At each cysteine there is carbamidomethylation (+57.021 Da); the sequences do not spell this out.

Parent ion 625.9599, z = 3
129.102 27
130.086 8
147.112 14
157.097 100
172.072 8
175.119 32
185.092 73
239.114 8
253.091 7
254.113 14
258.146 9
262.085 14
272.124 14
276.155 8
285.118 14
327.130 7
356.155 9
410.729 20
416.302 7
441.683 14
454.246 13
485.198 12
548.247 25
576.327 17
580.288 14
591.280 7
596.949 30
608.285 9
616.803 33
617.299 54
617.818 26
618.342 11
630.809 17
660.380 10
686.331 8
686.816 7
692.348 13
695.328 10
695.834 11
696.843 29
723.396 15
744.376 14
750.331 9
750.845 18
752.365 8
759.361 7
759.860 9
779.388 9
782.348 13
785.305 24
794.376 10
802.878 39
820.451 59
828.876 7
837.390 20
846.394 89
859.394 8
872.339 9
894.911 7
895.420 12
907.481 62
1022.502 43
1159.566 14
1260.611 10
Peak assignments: 147.11 (y1 +K), 416.30 (y3 +LR), 576.33 (y4 +C), 723.40 (y5 +F), 820.45 (y6 +P), 410.73 (y6++), 907.48 (y7 +S), 454.25 (y7++), 1022.50 (y8 +D), 1159.57 (y9 +H), 580.29 (y9++), 1260.61 (y10 +T), 630.81 (y10++), 695.33 (y11++ +E), 759.36 (y12++ +Q), 802.88 (y13++ +S), 846.39 (y14++ +S), 894.91 (y15++ +P), 596.95 (y15+++), 185.09 (b2 +SP), 272.12 (b3 +S), 485.20 (b9++), 129.10 (y1-H2O), 130.09 (y1-NH3), 686.33 (y11-H2O++), 686.82 (y11-NH3++), 750.85 (y12-NH3++), 837.39 (y14-H2O++), 254.11 (b3-H2O), 157.10 (a2), 239.11 (internal-TH), 253.09 (internal-HD), 695.83 (y11++ 13C), 759.86 (y12++ 13C), 895.42 (y15++ 13C)
First choice: SPSSQETHDSPFCLRK
P(correct): 0.99
Mods: only the fixed ones; Theoretical neutral mass: 1874.8581 Da; Precursor mass error: -0.1 ppm; Precursor neutral mass: 1874.858 Da; Residues whose order the peaks leave open: L14-R15

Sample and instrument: Species of origin: Homo sapiens. Experimental condition: material: high-grade serous ovarian tumour tissue; clinical group: high-grade serous ovarian cancer. Peptides were produced with trypsin as the protease. MS/MS fragmentation: HCD.